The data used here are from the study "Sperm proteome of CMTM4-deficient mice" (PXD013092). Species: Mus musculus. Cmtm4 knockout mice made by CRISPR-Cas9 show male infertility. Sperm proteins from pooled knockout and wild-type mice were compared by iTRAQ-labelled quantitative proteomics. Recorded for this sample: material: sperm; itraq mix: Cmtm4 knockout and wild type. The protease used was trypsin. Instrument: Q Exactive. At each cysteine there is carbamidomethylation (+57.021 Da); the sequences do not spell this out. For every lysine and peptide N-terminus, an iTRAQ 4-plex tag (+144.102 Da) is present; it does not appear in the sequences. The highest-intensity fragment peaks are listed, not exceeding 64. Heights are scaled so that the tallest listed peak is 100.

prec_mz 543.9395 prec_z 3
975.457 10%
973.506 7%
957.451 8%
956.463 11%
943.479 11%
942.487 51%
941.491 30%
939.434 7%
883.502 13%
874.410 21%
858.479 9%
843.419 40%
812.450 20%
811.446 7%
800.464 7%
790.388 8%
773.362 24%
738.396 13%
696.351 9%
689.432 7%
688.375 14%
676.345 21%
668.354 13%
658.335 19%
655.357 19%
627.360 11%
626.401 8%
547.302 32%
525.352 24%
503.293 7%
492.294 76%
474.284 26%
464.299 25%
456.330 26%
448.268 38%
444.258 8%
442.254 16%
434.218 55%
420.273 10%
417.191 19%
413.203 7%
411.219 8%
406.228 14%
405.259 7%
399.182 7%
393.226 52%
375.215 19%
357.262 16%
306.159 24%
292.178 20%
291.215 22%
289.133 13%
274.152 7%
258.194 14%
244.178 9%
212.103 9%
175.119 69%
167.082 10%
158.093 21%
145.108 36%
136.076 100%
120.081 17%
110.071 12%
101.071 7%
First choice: FTVYTTN[-17.0265]ELQMR
Conf.: likely, 65%
Neutral mass: 1628.797 Da
Labelled peaks: 101.071 imm Q, 120.081 imm F, 136.076 imm Y, 145.108 tag ion, 158.093 y1-NH3, 175.119 y1, 274.152 y4++, 289.133 y2-NH3, 292.178 b1, 306.159 y2, 375.215 b2-H2O, 393.226 b2, 413.203 y10+++, 417.191 y3-NH3, 434.218 y3, 464.299 a3, 474.284 b3-H2O, 492.294 b3, 547.302 y4, 627.360 a4, 655.357 b4, 658.335 y5-H2O, 676.345 y5, 738.396 b5-H2O, 773.362 y6, 874.410 y7, 957.451 y8-H2O, 975.457 y8